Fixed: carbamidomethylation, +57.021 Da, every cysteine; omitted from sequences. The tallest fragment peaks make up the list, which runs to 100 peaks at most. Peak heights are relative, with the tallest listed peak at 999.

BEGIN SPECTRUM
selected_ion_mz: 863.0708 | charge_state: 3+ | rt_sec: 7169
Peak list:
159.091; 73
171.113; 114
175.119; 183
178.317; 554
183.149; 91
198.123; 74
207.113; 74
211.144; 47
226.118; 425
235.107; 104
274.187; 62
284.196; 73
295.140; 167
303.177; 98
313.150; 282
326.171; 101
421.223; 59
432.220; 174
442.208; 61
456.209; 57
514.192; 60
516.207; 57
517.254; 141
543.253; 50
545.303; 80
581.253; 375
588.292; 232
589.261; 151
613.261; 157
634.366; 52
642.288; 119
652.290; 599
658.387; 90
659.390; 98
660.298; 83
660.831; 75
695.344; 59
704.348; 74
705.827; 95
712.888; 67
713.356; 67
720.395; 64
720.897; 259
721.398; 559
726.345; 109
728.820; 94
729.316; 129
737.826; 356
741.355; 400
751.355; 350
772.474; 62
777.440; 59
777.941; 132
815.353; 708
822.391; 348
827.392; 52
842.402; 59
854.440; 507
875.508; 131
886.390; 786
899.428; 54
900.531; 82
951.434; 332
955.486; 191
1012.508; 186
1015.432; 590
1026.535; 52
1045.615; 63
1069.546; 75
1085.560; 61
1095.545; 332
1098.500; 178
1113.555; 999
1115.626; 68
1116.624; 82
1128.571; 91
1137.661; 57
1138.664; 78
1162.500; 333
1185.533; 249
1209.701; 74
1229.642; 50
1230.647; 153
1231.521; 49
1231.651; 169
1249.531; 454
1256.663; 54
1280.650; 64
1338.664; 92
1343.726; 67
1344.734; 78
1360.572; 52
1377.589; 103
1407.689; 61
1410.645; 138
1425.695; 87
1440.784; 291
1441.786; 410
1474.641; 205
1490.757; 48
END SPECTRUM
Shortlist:
#1 KPDDWVITGTPQSFEAYACM[Oxidation]VR, probability 99%
Modifications: oxidation on M20
Explained intensity: 70%
Backbone bonds with an ion: 18 of 21
Order not shown by the fragments: K1-D4
Peaks accounted for: 159.09: imm W, 175.12: y1, 198.12: int PQ-CO, 207.11: int SF-CO, 226.12: int PQ, 235.11: int SF, 274.19: y2, 295.14: int PQS-H2O, 313.15: int PQS, 421.22: y3, 456.21: b4, 514.19: int PDDW, 516.21: int DDWV, 517.25: y4-CH4SO, 581.25: y4, 588.29: y5-CH4SO, 589.26: int PQSFE, 613.26: int PDDWV, 642.29: b5, 652.29: y5, 660.30: int PQSFEA, 660.83: b12-H2O(2+), 704.35: b13-H2O(2+), 705.83: y12-CH4SO(2+), 713.36: b13(2+), 726.35: int PDDWVI, 728.82: y12-H2O(2+), 729.32: y12-NH3(2+), 737.83: y12(2+), 741.36: b6, 751.36: y6-CH4SO, 815.35: y6, 822.39: y7-CH4SO, 842.40: b15-H2O(2+), 854.44: b7, 886.39: y7, 951.43: y8-CH4SO, 955.49: b8, 1012.51: b9, 1015.43: y8, 1085.56: a10, 1095.55: b10-H2O, 1098.50: y9-CH4SO, 1113.56: b10, 1162.50: y9, 1185.53: y10-CH4SO, 1231.52: y10-H2O, 1249.53: y10, 1338.66: b12, 1360.57: y11-NH3, 1377.59: y11, 1407.69: b13-H2O, 1410.65: y12-CH4SO, 1425.70: b13, 1474.64: y12

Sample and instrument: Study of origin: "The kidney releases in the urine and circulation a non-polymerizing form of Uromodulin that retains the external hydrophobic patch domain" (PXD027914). Recorded for this sample: organism: Homo sapiens; method: Orbitrap Fusion Lumos, trypsin digest, EThcD. Proteins were digested with trypsin. Peptides were fragmented with HCD.